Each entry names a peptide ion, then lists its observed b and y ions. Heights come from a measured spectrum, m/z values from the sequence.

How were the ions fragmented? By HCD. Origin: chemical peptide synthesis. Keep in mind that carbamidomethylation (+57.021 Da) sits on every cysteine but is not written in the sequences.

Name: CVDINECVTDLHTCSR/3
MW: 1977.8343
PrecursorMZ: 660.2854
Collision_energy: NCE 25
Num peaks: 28
175.1190 1 y1
260.1064 20 b2
262.1510 1 y2
330.6477 2 y5²⁺
375.1333 15 b3
387.1898 3 y6²⁺
422.1816 2 y3
444.7032 1 y7²⁺
488.2173 4 b4
495.2271 3 y8²⁺
523.2293 4 y4
544.7613 2 y9²⁺
602.2603 1 b5
624.7766 7 y10²⁺
660.2882 100 y5
689.2979 8 y11²⁺
728.8134 1 b12²⁺
731.3029 1 b6
746.3194 35 y12²⁺
773.3723 3 y6
802.8614 15 y13²⁺
860.3749 82 y14²⁺
888.3992 3 y7
909.9091 3 y15²⁺
989.4469 6 y8
1088.5153 2 y9
1248.5460 1 y10
1377.5885 1 y11

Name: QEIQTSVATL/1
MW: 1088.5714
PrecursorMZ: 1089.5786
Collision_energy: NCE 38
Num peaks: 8
132.1019 1 y1
233.1496 6 y2
258.1085 100 b2
304.1867 2 y3
371.1925 72 b3
499.2511 10 b4
600.2988 2 b5
687.3308 1 b6

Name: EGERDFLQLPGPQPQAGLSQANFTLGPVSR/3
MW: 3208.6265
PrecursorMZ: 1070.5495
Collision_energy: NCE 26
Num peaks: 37
175.1190 5 y1
262.1510 6 y2
458.2722 7 y4
472.2150 2 b4
488.2302 4 b8²⁺
515.2936 27 y5
544.7722 4 b9²⁺
587.2420 3 b5
628.3777 10 y6
723.8886 2 y14²⁺
729.4254 10 y7
734.3650 5 b13²⁺
759.4072 3 y15²⁺
847.3945 14 b7
871.9628 39 y17²⁺
876.4938 10 y8
882.4392 4 b16²⁺
910.9500 3 b17²⁺
967.4919 3 b18²⁺
975.4531 32 b8
984.5185 7 y19²⁺
990.5367 15 y9
1013.0292 3 y20²⁺
1061.5557 100 y21²⁺
1061.5739 100 y10
1088.5371 97 b9
1110.5558 3 b21²⁺
1118.0977 11 y22²⁺
1189.6324 10 y11
1242.6113 10 b11
1276.6644 16 y12
1389.7485 3 y13
1446.7699 12 y14
1447.7672 12 y27²⁺
1467.7227 22 b13
1517.8070 8 y15
1742.9185 12 y17

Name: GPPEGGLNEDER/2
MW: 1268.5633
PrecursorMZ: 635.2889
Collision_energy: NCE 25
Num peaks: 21
155.0815 37 b2
175.1190 2 y1
252.1343 6 b3
304.1616 16 y2
381.1768 9 b4
419.1885 2 y3
438.1983 4 b5
495.2198 2 b6
548.2311 2 y4
558.2518 26 y10²⁺
606.7782 17 y11²⁺
608.3038 4 b7
662.2740 7 y5
775.3581 3 y6
832.3795 9 y7
851.3893 1 b9
889.4010 27 y8
966.4163 9 b10
1018.4436 13 y9
1095.4589 1 b11
1115.4963 100 y10

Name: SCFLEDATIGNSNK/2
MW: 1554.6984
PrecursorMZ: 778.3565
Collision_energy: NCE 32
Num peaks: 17
147.1128 8 y1
248.0699 100 b2
261.1557 20 y2
348.1878 18 y3
395.1384 56 b3
462.2307 13 y4
508.2224 9 b4
519.2521 73 y5
632.3362 28 y6
637.2650 3 b5
733.3839 29 y7
752.2920 3 b6
804.4210 25 y8
919.4479 42 y9
1048.4906 60 y10
1161.5746 39 y11
1308.6431 27 y12

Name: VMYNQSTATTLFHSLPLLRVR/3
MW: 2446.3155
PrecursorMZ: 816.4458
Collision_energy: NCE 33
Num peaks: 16
175.1190 29 y1
231.1162 31 b2
394.1795 3 b3
508.2224 3 b4
545.8458 8 y9²⁺
619.3800 3 y10²⁺
726.4459 9 y12²⁺
753.5094 9 y6
776.9697 16 y13²⁺
812.4883 32 y14²⁺
863.0121 48 y15²⁺
906.5281 100 y16²⁺
970.5574 45 y17²⁺
1027.5789 61 y18²⁺
1109.1106 63 y19²⁺
1174.6309 15 y20²⁺

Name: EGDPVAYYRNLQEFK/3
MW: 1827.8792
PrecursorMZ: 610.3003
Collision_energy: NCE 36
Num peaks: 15
147.1128 51 y1
294.1812 69 y2
302.0983 5 b3
423.2238 6 y3
549.2905 6 y8²⁺
551.2824 4 y4
630.8222 27 y9²⁺
666.3408 100 y10²⁺
715.8750 39 y11²⁺
764.4014 33 y12²⁺
778.4094 3 y6
934.5105 5 y7
1097.5739 14 y8
1260.6372 5 y9
1331.6743 15 y10

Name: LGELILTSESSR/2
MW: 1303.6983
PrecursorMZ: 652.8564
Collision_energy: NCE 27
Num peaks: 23
171.1128 9 b2
175.1190 1 y1
262.1510 1 y2
300.1554 41 b3
349.1830 4 y3
413.2395 44 b4
446.7404 1 y8²⁺
478.2256 6 y4
503.2824 1 y9²⁺
526.3235 25 b5
565.2576 24 y5
567.8037 1 y10²⁺
596.3144 4 y11²⁺
639.4076 8 b6
666.3053 58 y6
740.4553 2 b7
779.3893 100 y7
827.4873 1 b8
892.4734 45 y8
956.5299 1 b9
1005.5575 13 y9
1134.6001 2 y10
1191.6216 5 y11

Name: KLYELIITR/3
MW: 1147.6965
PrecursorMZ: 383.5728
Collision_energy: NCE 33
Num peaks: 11
175.1190 35 y1
195.1290 1 y3²⁺
242.1863 5 b2
276.1666 33 y2
389.2507 100 y3
405.2496 5 b3
502.3347 29 y4
534.2922 13 b4
615.4188 3 y5
647.3763 14 b5
760.4603 2 b6

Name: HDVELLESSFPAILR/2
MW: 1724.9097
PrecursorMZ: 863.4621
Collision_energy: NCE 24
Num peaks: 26
175.1190 15 y1
253.0931 79 b2
288.2030 19 y2
352.1616 46 b3
401.2871 4 y3
472.3242 4 y4
481.2041 52 b4
569.3770 55 y5
594.2882 70 b5
707.3723 85 b6
716.4454 30 y6
803.4774 36 y7
836.4149 65 b7
890.5094 82 y8
923.4469 22 b8
1010.4789 16 b9
1019.5520 100 y9
1132.6361 78 y10
1157.5474 18 b10
1245.7201 38 y11
1325.6372 3 b12
1374.7627 41 y12
1438.7213 13 b13
1473.8312 48 y13
1551.8053 7 b14
1588.8582 17 y14

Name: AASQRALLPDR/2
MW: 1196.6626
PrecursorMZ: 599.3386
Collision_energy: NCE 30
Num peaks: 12
143.0815 3 b2
175.1190 100 y1
387.1987 23 y3
484.7854 3 y8²⁺
500.2827 12 y4
514.2732 7 b5
585.3104 3 b6
613.3668 11 y5
684.4039 21 y6
698.3944 9 b7
811.4785 42 b8
1023.5582 97 b10

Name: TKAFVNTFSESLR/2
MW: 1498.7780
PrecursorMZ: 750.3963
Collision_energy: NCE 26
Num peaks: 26
175.1190 13 y1
230.1499 100 b2
288.2030 3 y2
301.1870 49 b3
448.2554 29 b4
504.2776 6 y4
526.7722 1 y9²⁺
547.3239 34 b5
591.3097 20 y5
600.3064 1 y10²⁺
635.8250 1 y11²⁺
661.3668 7 b6
663.3405 1 b12²⁺
699.8724 24 y12²⁺
738.3781 26 y6
762.4145 5 b7
839.4258 23 y7
909.4828 3 b8
953.4687 74 y8
996.5149 1 b9
1052.5371 49 y9
1125.5575 2 b10
1199.6055 49 y10
1212.5895 1 b11
1270.6426 91 y11
1325.6736 1 b12

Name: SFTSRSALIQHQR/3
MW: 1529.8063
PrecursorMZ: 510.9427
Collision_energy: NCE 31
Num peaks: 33
175.1190 9 y1
220.6219 5 y3²⁺
235.1077 10 b2
284.6512 3 y4²⁺
290.1479 1 b5²⁺
303.1775 10 y2
333.6639 1 b6²⁺
336.1554 1 b3
341.1932 6 y5²⁺
369.1825 2 b7²⁺
397.7352 2 y6²⁺
425.7245 2 b8²⁺
433.2538 1 y7²⁺
440.2365 32 y3
476.7698 1 y8²⁺
482.2665 6 b9²⁺
554.8203 1 y9²⁺
568.2950 40 y4
579.2885 2 b5
598.3364 14 y10²⁺
614.8253 1 b11²⁺
648.8602 100 y11²⁺
666.3206 3 b6
678.8546 1 b12²⁺
681.3791 14 y5
722.3944 9 y12²⁺
737.3577 13 b7
794.4631 2 y6
850.4418 29 b8
865.5002 1 y7
952.5323 1 y8
963.5258 8 b9
1091.5844 3 b10

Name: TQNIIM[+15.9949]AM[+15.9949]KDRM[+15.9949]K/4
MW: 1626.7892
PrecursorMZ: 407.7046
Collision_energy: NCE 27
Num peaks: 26
147.1128 4 y1
225.6283 1 y3²⁺
230.1135 50 b2
283.1418 1 y4²⁺
294.1482 6 y2
304.4861 1 y7³⁺
344.1565 43 b3
347.1892 3 y5²⁺
353.4979 5 y8³⁺
391.1926 10 y9³⁺
420.7069 7 y6²⁺
428.8873 9 y10³⁺
450.2493 7 y3
456.2255 45 y7²⁺
457.2405 57 b4
466.9016 7 y11³⁺
509.5878 1 y12³⁺
529.7432 100 y8²⁺
565.2762 7 y4
570.3246 5 b5
586.2852 70 y9²⁺
642.8273 10 y10²⁺
693.3712 6 y5
699.8488 2 y11²⁺
840.4066 2 y6
911.4437 3 y7